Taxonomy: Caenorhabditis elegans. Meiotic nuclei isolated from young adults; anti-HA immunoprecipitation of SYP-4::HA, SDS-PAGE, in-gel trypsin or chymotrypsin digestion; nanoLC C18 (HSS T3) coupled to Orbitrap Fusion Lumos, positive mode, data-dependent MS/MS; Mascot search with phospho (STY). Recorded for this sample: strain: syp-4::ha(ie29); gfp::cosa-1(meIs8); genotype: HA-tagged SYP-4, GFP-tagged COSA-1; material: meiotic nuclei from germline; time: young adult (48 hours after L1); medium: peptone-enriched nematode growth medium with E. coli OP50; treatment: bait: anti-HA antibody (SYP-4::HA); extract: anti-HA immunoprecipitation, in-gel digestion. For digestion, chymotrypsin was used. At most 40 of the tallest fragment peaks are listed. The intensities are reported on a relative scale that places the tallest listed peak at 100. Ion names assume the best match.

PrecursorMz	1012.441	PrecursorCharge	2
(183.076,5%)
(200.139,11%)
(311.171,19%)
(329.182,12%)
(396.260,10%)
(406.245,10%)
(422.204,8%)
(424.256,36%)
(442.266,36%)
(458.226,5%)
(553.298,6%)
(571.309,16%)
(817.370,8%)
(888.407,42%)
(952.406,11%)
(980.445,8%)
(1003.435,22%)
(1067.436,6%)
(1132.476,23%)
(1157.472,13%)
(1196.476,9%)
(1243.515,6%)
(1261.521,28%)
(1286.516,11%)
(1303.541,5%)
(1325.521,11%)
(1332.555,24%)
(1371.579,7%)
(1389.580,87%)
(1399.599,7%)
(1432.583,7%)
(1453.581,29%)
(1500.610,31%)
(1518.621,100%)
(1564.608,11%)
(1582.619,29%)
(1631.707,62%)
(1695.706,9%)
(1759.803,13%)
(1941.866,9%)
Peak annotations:
952.406	y8
1067.436	y9 +D
1196.476	y10 +E
1325.521	y11 +E
1453.581	y13 +GA
1582.619	y14 +E
1695.706	y15 +I
329.182	b3 +EAK
442.266	b4 +I
571.309	b5 +E
817.370	y7-64
888.407	y8-64
1132.476	y10-64
1261.521	y11-64
1332.555	y12-64
1389.580	y13-64
1518.621	y14-64
1564.608	y14-18
1631.707	y15-64
1759.803	y16-64
183.076	b2-18
311.171	b3-18
424.256	b4-18
553.298	b5-18
980.445	parent-64^2
1003.435	parent-18^2
Sequences that fit:
#1 EAKIEGAEEDASRM[Oxidation]EEVD (90%)
Chemical formula: C80H130N22O37S
Bond coverage: 7 of 17
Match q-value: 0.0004
Source protein: Heat shock protein 90 (hsp-90, Q18688)
Residues: 685-702
Neutral mass: 2022.867 Da
Peptide ends: one end was not made by the enzyme